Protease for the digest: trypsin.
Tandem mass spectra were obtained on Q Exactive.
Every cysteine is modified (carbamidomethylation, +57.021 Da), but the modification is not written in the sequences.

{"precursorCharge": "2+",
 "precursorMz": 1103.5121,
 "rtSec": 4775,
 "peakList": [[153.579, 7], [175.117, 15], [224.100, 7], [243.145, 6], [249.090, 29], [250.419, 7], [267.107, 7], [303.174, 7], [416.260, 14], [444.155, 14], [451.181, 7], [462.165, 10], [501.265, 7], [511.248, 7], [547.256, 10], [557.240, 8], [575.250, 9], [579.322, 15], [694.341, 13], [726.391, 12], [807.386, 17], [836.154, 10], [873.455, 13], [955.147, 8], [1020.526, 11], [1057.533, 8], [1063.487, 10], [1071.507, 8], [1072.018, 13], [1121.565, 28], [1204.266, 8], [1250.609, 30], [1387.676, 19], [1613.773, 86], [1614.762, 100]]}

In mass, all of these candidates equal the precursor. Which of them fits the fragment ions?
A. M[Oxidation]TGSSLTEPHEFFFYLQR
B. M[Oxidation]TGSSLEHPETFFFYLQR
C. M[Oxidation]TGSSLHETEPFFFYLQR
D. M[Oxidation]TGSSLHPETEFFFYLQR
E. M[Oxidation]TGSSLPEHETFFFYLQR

Candidate E.

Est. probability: 99%
Interpreted peaks: 175.117 y(1), 249.090 b(2), 267.107 int(EH), 303.174 y(2), 416.260 y(3), 462.165 b(5)-18, 575.250 b(6)-18, 579.322 y(4), 694.341 y(10)^2, 726.391 y(5), 807.386 y(12)^2, 873.455 y(6), 1020.526 y(7), 1071.507 precursor-64^2, 1072.018 precursor-64^2 13C, 1121.565 y(8), 1250.609 y(9), 1387.676 y(10), 1613.773 y(12)